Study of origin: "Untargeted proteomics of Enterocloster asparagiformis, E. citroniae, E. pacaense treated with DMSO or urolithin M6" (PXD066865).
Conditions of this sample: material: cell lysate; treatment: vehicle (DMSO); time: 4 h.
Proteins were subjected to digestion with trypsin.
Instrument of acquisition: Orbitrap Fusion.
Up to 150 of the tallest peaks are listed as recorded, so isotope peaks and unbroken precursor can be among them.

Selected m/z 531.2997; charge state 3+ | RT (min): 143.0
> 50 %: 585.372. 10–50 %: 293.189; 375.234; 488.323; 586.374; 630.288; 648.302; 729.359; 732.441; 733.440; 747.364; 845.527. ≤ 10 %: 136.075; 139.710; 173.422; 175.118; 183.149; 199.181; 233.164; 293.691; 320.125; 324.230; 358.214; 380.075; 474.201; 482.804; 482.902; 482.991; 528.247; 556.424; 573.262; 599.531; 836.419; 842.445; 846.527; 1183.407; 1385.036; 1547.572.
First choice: FGDATVGVIFPILSR
Confidence in the match: 0.99
Mods: none
Formula: C75H118N18O20
Mass error: +0.2 ppm
Backbone bonds with an ion: 8 of 14
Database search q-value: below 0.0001
From protein: Coenzyme F420:L-glutamate ligase-like domain-containing protein (CLOSTASPAR_02676, C0D094)
Residues: 79-93
Protein's organism: [Clostridium] asparagiforme
Precursor neutral mass: 1590.877 Da
Order not fixed by the main ion series: F1-D3, A4-G7, L13-S14
What each peak is: y1 at 175.12, y5++ at 293.19, y5++ isotope at 293.69, b3 at 320.13, internal PIL at 324.23, y3-NH3 at 358.21, y3 at 375.23, b5-H2O at 474.20, y4 at 488.32, b6-H2O at 573.26, y5 at 585.37, y5 isotope at 586.37, b7-H2O at 630.29, b7 at 648.30, b8-H2O at 729.36, y6 at 732.44, y6 isotope at 733.44, b8 at 747.36, b9-H2O at 842.45, y7 at 845.53, y7 isotope at 846.53